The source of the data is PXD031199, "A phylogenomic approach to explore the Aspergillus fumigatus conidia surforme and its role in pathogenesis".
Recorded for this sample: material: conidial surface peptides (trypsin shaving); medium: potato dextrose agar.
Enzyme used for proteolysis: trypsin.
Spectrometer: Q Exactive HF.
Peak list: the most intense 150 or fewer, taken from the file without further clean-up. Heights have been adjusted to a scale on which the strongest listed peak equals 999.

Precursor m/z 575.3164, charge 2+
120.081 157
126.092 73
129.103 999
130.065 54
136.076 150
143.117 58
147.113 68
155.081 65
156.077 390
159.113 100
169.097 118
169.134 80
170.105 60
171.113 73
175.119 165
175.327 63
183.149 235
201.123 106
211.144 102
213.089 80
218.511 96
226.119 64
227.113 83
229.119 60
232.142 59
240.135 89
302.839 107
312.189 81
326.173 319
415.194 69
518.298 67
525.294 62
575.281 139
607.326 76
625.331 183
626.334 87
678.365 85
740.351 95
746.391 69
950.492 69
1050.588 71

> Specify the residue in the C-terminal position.
Residue: histidine (H).

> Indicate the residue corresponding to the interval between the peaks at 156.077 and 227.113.
gap=71.036; residue=alanine (A); residue mass=71.037

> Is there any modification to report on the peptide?
No, there is none to report.

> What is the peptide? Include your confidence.
KAPLDPLTSAH
Estimated probability: 99%

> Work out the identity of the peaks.
156.077	y1+
227.113	y2+
312.189	int(PLT)
326.173	int(PLD)
415.194	y4+
525.294	b5+
607.326	y6-H2O+
625.331	y6+
626.334	y6+ M+1
740.351	y7+
950.492	y9+

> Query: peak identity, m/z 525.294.
For m/z 525.294, the assignment is b5+: the first 5 residues (KAPLD), charge 1+.